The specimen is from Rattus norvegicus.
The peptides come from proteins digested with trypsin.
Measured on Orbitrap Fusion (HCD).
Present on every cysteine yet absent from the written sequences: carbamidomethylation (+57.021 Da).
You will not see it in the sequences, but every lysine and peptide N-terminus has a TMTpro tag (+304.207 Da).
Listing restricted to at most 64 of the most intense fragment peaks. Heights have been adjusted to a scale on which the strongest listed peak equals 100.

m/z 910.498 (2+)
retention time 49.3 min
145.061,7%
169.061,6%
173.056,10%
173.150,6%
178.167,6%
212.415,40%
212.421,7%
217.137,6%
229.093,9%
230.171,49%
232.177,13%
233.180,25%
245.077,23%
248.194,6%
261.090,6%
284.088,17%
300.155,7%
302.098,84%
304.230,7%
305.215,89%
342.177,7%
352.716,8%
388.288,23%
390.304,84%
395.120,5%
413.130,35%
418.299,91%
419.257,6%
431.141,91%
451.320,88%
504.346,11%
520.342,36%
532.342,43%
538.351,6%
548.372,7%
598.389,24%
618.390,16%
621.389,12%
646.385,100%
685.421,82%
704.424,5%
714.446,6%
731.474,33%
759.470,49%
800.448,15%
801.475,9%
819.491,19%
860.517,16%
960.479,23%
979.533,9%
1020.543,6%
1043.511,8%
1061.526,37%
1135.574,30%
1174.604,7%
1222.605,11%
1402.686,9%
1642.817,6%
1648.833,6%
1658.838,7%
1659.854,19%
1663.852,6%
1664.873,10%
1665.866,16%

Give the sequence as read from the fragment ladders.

Precursor (2+) at m/z 910.498: neutral mass 1818.981 Da.

Reading from the C-terminal end, the y series starts at water plus a proton (19.018):
y1 451.320: +432.302 = K(+304.21)
y2 598.389: +147.069 = F
y3 685.421: +87.032 = S
y4 800.448: +115.027 = D
y5 960.479: +160.031 = C(+57.02)
y6 1061.526: +101.047 = T
y7 1174.604: +113.078 = L/I
y9 1402.686: +228.082 = a mass that would fit M + P, or N + N
Final y -> MH+: 417.30 = L/I with the terminal +304.21

The b ladder begins at 1.007 (a proton) and is read from the N-terminus:
b1 418.299: +417.292 = L/I with the terminal +304.21
b2 532.342: +114.043 = N
b3 646.385: +114.043 = N
b4 759.470: +113.085 = L/I
b5 860.517: +101.047 = T
b6 1020.543: +160.026 = C(+57.02)
b7 1135.574: +115.031 = D
b8 1222.605: +87.031 = S
From: last b ion; to: whole peptide (MH+ - H2O); difference: 579.37 = a mass that would fit F + K(+304.21)

Spectrum assigned to INNITCDSFK (calc. 1818.980 Da). Caveat: nothing in these steps tells L from I.

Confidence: very strong
Fragment assignments: y1 +K = 451.320, y2 +F = 598.389, y3 +S = 685.421, y4 +D = 800.448, y5 +C = 960.479, y6 +T = 1061.526, y7 +I = 1174.604, y9 +NN = 1402.686, b1 +I = 418.299, b2 +N = 532.342, b3 +N = 646.385, b4 +I = 759.470, b5 +T = 860.517, b6 +C = 1020.543, b7 +D = 1135.574, b8 +S = 1222.605, y6-H2O = 1043.511, a1 = 390.304, a2 = 504.346, a3 = 618.390, a4 = 731.474, NN internal = 229.093, NNI internal = 342.177, intact tag = 305.215